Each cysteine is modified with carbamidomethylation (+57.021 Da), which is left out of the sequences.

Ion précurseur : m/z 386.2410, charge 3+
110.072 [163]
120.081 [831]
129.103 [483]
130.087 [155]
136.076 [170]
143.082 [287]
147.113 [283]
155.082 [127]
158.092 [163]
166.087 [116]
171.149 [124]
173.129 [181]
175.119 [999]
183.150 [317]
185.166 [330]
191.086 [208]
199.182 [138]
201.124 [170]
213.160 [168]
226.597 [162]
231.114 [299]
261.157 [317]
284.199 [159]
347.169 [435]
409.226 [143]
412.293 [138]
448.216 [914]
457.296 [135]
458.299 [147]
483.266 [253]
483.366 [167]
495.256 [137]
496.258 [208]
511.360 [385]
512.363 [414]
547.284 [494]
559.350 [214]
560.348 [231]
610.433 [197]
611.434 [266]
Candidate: KVALVVVTGDR (0.99)
PTMs: none; Intensity explained: 36%; Bonds covered: 6 of 10; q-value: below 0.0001; Measured neutral mass: 1155.701 Da
Peaks accounted for:
m/z 175.119: y1
m/z 347.169: y3
m/z 448.216: y4
m/z 547.284: y5
m/z 412.293: b4
m/z 511.360: b5
m/z 610.433: b6
m/z 158.092: y1-NH3
m/z 483.366: a5
m/z 284.199: int(VAL)

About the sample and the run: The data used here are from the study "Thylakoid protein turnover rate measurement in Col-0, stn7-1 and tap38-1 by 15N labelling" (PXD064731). Taxon: Arabidopsis thaliana. Sample conditions: strain: Col-0; genotype: wild type; treatment: 15N metabolic labelling. The enzyme used for digestion was trypsin. MS2 spectra: HCD, acquired on Orbitrap Exploris 240.